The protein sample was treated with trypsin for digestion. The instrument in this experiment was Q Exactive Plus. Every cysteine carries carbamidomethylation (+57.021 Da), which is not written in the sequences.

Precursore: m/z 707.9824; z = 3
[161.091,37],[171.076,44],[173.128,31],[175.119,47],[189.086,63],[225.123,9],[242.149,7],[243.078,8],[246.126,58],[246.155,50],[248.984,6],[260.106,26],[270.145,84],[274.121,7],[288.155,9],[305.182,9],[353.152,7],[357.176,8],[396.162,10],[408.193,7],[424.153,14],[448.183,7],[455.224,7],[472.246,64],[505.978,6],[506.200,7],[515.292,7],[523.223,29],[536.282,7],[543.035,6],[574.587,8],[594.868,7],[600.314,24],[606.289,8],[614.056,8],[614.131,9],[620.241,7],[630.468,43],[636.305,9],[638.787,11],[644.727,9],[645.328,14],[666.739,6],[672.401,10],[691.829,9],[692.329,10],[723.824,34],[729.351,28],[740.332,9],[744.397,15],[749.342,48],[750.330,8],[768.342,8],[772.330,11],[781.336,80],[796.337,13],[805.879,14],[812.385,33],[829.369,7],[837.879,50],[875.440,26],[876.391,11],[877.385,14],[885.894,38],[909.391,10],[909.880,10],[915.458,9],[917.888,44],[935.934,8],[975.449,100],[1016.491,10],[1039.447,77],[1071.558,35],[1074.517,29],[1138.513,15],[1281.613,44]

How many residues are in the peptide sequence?
18 residues.

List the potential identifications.
STVCIN(+0.98)GNHVYM(+15.99)EQPEAR [98%]

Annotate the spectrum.
175.119 -> y1, 246.155 -> y2, 472.246 -> y4, 600.314 -> y5, 729.351 -> y6, 876.391 -> y7, 1039.447 -> y8, 1138.513 -> y9, 723.824 -> y12^2+, 781.336 -> y13^2+, 837.879 -> y14^2+, 917.888 -> y15^2+, 189.086 -> b2, 288.155 -> b3, 448.183 -> b4, 455.224 -> y4-NH3, 812.385 -> y7-CH4SO, 975.449 -> y8-CH4SO, 1074.517 -> y9-CH4SO, 749.342 -> y13-CH4SO^2+, 772.330 -> y13-H2O^2+, 805.879 -> y14-CH4SO^2+, 829.369 -> y14-NH3^2+, 885.894 -> y15-CH4SO^2+, 171.076 -> b2-H2O, 270.145 -> b3-H2O, 161.091 -> a2, 246.126 -> internal CI-CO, 260.106 -> internal VC, 274.121 -> internal CI, 424.153 -> internal N(+0.98)GNH

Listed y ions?
y1, y2, y4, y5, y6, y7, y8, y9, y12, y13, y14 and y15.

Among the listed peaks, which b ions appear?
b2, b3 and b4.

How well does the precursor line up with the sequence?
Calculated m/z 707.9825 implies an error of -0.1 ppm.